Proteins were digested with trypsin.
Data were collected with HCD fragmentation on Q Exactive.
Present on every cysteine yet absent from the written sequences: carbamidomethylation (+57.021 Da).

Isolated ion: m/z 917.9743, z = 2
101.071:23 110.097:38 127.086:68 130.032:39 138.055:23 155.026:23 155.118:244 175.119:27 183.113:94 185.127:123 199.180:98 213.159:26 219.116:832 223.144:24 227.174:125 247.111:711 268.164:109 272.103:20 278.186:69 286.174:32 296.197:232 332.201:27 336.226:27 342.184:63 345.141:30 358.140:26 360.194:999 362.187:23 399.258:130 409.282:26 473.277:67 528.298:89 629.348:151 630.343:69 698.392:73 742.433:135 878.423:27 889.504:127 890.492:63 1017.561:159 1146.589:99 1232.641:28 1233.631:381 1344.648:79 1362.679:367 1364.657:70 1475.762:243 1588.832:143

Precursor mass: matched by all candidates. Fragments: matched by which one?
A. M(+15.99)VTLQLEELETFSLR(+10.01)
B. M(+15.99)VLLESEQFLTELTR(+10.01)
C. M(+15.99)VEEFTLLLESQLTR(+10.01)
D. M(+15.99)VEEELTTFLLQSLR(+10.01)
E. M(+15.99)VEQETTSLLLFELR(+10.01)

B, M(+15.99)VLLESEQFLTELTR(+10.01). Matching b and y ions: 3 for A, 16 for B, 5 for C, 3 for D and 3 for E.

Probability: 99%
Ions assigned: [(185.13, "y1 +R(+10.01)"), (286.17, "y2 +T"), (399.26, "y3 +L"), (528.30, "y4 +E"), (629.35, "y5 +T"), (742.43, "y6 +L"), (889.50, "y7 +F"), (1017.56, "y8 +Q"), (1146.59, "y9 +E"), (1233.63, "y10 +S"), (1362.68, "y11 +E"), (1475.76, "y12 +L"), (1588.83, "y13 +L"), (247.11, "b2 +M(+15.99)V"), (360.19, "b3 +L"), (473.28, "b4 +L"), (268.16, "y2-H2O"), (1344.65, "y11-H2O"), (183.11, "b2-CH4SO"), (296.20, "b3-CH4SO"), (342.18, "b3-H2O"), (409.28, "b4-CH4SO"), (219.12, "a2"), (332.20, "a3"), (199.18, "internal-LL-CO"), (213.16, "internal-VL"), (227.17, "internal-LL"), (345.14, "internal-SEQ"), (101.07, "Imm-Q")]